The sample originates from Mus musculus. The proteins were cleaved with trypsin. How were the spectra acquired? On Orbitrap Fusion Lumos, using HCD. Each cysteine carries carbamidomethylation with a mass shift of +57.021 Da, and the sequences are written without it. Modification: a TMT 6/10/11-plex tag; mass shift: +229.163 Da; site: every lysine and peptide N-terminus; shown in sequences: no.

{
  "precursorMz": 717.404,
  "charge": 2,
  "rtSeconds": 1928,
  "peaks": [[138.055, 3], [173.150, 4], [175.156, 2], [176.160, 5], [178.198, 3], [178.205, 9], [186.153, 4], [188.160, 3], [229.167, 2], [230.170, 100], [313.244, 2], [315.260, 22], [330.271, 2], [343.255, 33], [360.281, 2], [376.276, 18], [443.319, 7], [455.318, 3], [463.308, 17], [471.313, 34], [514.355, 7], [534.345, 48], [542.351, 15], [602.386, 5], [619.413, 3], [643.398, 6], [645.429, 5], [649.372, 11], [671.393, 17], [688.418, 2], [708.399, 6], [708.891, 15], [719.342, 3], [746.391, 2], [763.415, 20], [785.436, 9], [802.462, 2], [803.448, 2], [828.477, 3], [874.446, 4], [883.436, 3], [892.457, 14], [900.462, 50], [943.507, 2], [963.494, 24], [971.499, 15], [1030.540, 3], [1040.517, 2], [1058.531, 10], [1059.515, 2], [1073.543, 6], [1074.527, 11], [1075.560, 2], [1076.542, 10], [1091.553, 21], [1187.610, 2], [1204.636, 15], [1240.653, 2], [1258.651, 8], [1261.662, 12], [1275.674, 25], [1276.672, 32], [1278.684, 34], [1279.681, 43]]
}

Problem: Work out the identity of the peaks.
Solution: 376.276 -> y1 | 463.308 -> y2 | 534.345 -> y3 | 649.372 -> y4 | 763.415 -> y5 | 892.457 -> y6 | 963.494 -> y7 | 1091.553 -> y8 | 343.255 -> b1 | 471.313 -> b2 | 542.351 -> b3 | 671.393 -> b4 | 785.436 -> b5 | 900.462 -> b6 | 971.499 -> b7 | 1058.531 -> b8 | 746.391 -> y5-NH3 | 874.446 -> y6-H2O | 1073.543 -> y8-H2O | 1074.527 -> y8-NH3 | 883.436 -> b6-NH3 | 1040.517 -> b8-H2O | 315.260 -> a1 | 443.319 -> a2 | 514.355 -> a3 | 643.398 -> a4 | 943.507 -> a7 | 1030.540 -> a8 | 708.399 -> p-H2O²⁺ | 708.891 -> p-NH3²⁺ | 230.170 -> tag ion

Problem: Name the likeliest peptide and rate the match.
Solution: LQAENDASK
Match confidence: confident
Close rivals: none

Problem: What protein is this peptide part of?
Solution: Kinesin-1 heavy chain (Kif5b, Q61768), residues 477 to 485.